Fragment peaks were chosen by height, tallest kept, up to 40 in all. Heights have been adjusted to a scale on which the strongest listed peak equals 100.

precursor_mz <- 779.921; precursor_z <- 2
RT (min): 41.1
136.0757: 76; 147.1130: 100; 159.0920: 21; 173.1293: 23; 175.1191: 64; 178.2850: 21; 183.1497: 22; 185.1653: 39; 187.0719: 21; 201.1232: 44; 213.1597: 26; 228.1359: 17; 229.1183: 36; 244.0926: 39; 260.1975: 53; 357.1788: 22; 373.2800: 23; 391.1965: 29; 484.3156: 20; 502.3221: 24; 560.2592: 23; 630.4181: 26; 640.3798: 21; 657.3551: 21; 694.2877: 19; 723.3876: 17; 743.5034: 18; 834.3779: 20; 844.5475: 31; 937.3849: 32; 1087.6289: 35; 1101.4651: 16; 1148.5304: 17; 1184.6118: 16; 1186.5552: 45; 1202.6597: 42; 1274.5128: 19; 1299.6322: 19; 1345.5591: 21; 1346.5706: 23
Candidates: {"LDQDNETLKEILK": 0.99}
Bonds covered: 10 of 12 | Measured neutral mass: 1557.827 Da | Residues whose order the peaks leave open: L1-D2, N5-E6
Ion assignments: {"147.1130": "y1", "201.1232": "a2", "229.1183": "b2", "244.0926": "int. DQ", "260.1975": "y2", "357.1788": "b3", "373.2800": "y3", "484.3156": "y4-18", "502.3221": "y4", "630.4181": "y5", "657.3551": "y11-17^2+", "743.5034": "y6", "844.5475": "y7", "1087.6289": "y9", "1186.5552": "b10", "1202.6597": "y10", "1299.6322": "b11"}

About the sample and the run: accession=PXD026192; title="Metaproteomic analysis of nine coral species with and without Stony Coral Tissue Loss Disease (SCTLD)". Sample conditions: organism: Pseudodiploria clivosa; material: coral nubbin (tissue with skeleton). Protease used: trypsin. The instrument used was Orbitrap Fusion Lumos.